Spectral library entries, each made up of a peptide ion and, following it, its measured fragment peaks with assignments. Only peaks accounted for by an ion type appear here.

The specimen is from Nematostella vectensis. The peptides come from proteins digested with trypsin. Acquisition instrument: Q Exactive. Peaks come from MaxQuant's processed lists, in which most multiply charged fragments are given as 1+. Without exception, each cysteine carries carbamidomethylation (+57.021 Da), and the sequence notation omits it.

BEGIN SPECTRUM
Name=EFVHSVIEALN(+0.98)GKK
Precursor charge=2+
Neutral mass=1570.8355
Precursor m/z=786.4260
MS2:
110.072 (249) imm(H)
120.081 (260) imm(F)
129.102 (376) y1-H2O
130.086 (68) y1-NH3
147.113 (141) y1
186.124 (45) internal-GK
225.098 (50) internal-HS
249.123 (250) a2
259.108 (37) b2-H2O
277.118 (327) b2
301.150 (38) internal-N(+0.98)GK
332.229 (181) y3
447.256 (210) y4
495.237 (61) b4-H2O
513.246 (111) b4
560.338 (21) y5
582.268 (57) b5-H2O
600.278 (33) b5
631.374 (22) y6
681.337 (76) b6-H2O
699.345 (36) b6
760.419 (53) y7
873.504 (99) y8
972.576 (51) y9
994.503 (33) b9-H2O
1012.504 (66) b9
1041.603 (21) y10-H2O
1059.601 (262) y10
1178.654 (186) y11-H2O
1196.664 (383) y11
1277.722 (32) y12-H2O
1571.839 (999) precursor
END SPECTRUM
Match probability: 99%

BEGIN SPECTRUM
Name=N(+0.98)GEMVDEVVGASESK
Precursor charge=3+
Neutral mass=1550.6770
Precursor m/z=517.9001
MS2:
129.102 (209) y1-H2O
130.087 (28) y1-NH3
147.113 (32) y1
157.097 (72) internal-VG
216.134 (28) y2-H2O
217.082 (34) internal-SE
234.145 (224) y2
245.077 (101) internal-DE
256.166 (33) internal-VVG
302.099 (138) b3
339.177 (66) y7 2+
345.176 (24) y3-H2O
363.190 (33) y3
433.138 (93) b4
450.219 (143) y4
504.210 (31) a5
521.257 (98) y5
532.208 (84) b5
578.279 (999) y6
629.228 (27) b6-H2O
647.239 (34) b6
677.345 (495) y7
758.264 (37) b7-H2O
776.277 (182) b7
776.408 (28) y8
END SPECTRUM
Match probability: 98%

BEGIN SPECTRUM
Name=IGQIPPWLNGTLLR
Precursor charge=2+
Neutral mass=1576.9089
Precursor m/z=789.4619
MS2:
143.118 (15) a2
159.091 (47) imm(W)
171.113 (27) b2
175.119 (54) y1
186.087 (21) internal-GQ
228.133 (31) internal-LN
242.150 (17) internal-QI
271.176 (28) a3
299.171 (258) b3
384.260 (37) y3-NH3
412.256 (25) b4
786.483 (17) y7
972.563 (14) y8
1069.617 (85) y9
1166.668 (999) y10
END SPECTRUM
Match probability: 99%

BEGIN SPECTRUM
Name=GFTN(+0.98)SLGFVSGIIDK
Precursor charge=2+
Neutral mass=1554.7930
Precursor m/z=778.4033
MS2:
173.128 (38) internal-SL-CO
177.102 (338) a2
201.123 (205) internal-SL
205.097 (278) b2
221.128 (23) internal-FT-CO
229.117 (41) internal-ID
249.123 (29) internal-FT
262.140 (207) y2
286.102 (54) internal-TN(+0.98)S-H2O
288.132 (38) b3-H2O
304.113 (104) internal-TN(+0.98)S
306.144 (154) b3
375.224 (183) y3
490.192 (89) b5-H2O
545.329 (111) y5
593.289 (22) a6
603.276 (149) b6-H2O
621.287 (28) b6
632.362 (428) y6
731.428 (348) y7
769.399 (30) precursor-H2O 2+
769.894 (88) precursor-NH3 2+
807.367 (23) b8-H2O
878.501 (198) y8
907.418 (26) b9-NH3
935.519 (999) y9
1048.599 (525) y10
1135.638 (163) y11
1250.659 (429) y12
1333.697 (24) y13-H2O
1351.709 (360) y13
END SPECTRUM
Match probability: 99%